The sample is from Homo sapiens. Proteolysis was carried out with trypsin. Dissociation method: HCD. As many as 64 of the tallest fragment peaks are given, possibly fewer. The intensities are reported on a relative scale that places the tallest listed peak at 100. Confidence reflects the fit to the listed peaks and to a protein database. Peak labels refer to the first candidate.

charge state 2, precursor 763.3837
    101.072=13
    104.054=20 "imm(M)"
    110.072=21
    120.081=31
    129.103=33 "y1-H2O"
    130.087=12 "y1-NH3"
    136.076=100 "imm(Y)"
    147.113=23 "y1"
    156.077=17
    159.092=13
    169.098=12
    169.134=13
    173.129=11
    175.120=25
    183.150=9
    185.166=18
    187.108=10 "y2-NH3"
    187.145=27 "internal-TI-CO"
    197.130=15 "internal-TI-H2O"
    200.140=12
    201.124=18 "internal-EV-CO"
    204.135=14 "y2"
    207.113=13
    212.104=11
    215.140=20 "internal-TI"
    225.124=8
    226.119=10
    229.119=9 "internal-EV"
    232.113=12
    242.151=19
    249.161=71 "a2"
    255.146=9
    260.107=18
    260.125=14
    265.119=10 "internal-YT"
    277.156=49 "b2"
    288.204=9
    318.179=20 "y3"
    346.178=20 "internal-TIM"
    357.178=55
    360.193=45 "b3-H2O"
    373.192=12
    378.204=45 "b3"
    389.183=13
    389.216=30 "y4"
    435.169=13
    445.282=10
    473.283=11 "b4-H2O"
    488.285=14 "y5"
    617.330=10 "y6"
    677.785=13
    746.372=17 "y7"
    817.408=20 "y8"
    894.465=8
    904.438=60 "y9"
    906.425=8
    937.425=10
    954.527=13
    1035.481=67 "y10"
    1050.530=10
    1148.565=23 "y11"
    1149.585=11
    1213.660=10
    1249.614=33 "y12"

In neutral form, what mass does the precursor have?
1524.753 Da, calculated as (m/z − 1.00728) × 2.

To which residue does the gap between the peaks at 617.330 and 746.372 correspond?
The separation is 129.042, consistent with glutamate (E) at residue mass 129.043.

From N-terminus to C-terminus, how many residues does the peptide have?
The peptide has 14 residues.

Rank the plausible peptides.
1) IYTIMSAEEVANGK	99%

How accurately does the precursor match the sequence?
The error is +2.3 ppm, given a calculated m/z of 763.3820.

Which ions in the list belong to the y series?
y1, y2, y3, y4, y5, y6, y7, y8, y9, y10, y11 and y12.